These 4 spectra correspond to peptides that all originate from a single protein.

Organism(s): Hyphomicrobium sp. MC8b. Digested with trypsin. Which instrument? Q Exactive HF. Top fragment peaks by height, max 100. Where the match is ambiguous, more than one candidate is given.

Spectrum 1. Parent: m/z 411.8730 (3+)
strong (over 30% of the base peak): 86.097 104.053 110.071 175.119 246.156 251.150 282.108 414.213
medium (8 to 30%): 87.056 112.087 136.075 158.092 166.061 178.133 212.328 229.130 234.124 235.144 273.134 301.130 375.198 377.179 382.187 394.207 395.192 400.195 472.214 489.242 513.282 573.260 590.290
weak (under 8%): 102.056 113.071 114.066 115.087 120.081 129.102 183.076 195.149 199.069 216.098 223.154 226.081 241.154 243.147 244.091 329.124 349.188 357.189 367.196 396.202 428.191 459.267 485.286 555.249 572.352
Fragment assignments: 175.12: y1, 246.16: y2, 375.20: y3, 489.24: y4, 590.29: y5, 251.15: b2, 414.21: b3, 513.28: b4, 158.09: y1-17, 229.13: y2-17, 357.19: y3-18, 472.21: y4-17, 573.26: y5-17, 396.20: b3-18, 223.15: a2, 485.29: a4, 216.10: int TN, 226.08: int NE-18, 244.09: int NE, 273.13: int HY-28, 301.13: int HY, 400.20: int HYV, 86.10: imm. L/I, 87.06: imm. N, 102.06: imm. E, 104.05: imm. M, 110.07: imm. H, 112.09: imm. R-17, 136.08: imm. Y
First choice: LHYVMTNEAR
Conf.: confident, 99%

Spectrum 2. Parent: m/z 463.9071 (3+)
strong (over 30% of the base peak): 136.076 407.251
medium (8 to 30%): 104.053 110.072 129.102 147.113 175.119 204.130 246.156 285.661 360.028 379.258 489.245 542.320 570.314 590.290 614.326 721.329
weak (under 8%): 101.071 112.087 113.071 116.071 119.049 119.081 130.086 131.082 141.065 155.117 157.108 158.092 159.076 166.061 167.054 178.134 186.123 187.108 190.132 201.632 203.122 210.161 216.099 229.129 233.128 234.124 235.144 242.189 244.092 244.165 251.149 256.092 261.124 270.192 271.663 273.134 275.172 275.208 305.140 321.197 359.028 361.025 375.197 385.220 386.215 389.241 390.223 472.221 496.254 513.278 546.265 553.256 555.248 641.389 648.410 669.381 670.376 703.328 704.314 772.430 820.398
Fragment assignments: 175.12: y1, 246.16: y2, 375.20: y3, 489.25: y4, 590.29: y5, 721.33: y6, 820.40: y7, 270.19: b2, 407.25: b3, 204.13: b3(2+), 570.31: b4, 285.66: b4(2+), 669.38: b5, 157.11: y1-18, 158.09: y1-17, 229.13: y2-17, 389.24: b3-18, 390.22: b3-17, 379.26: a3, 542.32: a4, 641.39: a5, 216.10: int TN, 244.09: int NE, 251.15: int LH, 513.28: int LHYV, 104.05: imm. M, 110.07: imm. H, 112.09: imm. R-17, 136.08: imm. Y
First choice: RLHYVMTNEAR
Conf.: confident, 99%

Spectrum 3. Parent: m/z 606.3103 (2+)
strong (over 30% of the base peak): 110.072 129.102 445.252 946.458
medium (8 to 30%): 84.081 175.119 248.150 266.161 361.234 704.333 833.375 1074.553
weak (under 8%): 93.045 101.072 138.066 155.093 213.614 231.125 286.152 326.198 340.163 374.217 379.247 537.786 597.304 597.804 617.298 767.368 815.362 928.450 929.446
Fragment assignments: 175.12: y1, 374.22: y3, 445.25: y4, 617.30: y6, 704.33: y7, 833.38: y8, 946.46: y9, 1074.55: y10, 537.79: y10(2+), 266.16: b2, 379.25: b3, 767.37: b7, 286.15: y2-17, 815.36: y8-18, 928.45: y9-18, 248.15: b2-18, 361.23: b3-18, 597.30: precursor-18(2+), 84.08: imm. K-17, 101.07: imm. Q, 110.07: imm. H, 597.80: precursor-18(2+) 13C, 929.45: y9-18 13C
First choice: HKLESGDAAQR
Conf.: confident, 99%

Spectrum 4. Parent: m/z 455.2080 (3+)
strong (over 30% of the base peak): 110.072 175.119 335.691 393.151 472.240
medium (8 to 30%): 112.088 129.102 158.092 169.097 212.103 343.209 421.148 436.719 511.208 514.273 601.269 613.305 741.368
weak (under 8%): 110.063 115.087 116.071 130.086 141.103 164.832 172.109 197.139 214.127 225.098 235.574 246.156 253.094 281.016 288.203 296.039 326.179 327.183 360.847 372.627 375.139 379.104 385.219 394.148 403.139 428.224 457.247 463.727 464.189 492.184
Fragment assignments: 175.12: y1, 246.16: y2, 343.21: y3, 172.11: y3(2+), 457.25: y4, 514.27: y5, 335.69: y6(2+), 436.72: y8(2+), 472.24: y9(2+), 360.85: y10(3+), 421.15: b4, 492.18: b5, 511.21: b10(2+), 158.09: y1-17, 326.18: y3-17, 327.18: y6-17(2+), 463.73: y9-17(2+), 403.14: b4-18, 393.15: a4, 464.19: a5, 141.10: int PA-28, 169.10: int PA, 212.10: int NP, 225.10: int DH-28, 253.09: int DH, 110.07: imm. H, 112.09: imm. R-17
First choice: [-17.0265]-QGDHASDRGNPAR
Conf.: confident, 99%

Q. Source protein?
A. Phosphoenolpyruvate carboxylase (SAMN04488557_3110, A0A1I7NRU6, Hyphomicrobium facile).

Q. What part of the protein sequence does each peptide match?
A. HKLESGDAAQR (257-267), RLHYVMTNEAR (568-578), LHYVMTNEAR (569-578), QGDHASDRGNPAR (680-692).

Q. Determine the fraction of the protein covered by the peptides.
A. That is 35 of 949 residues, so 4%.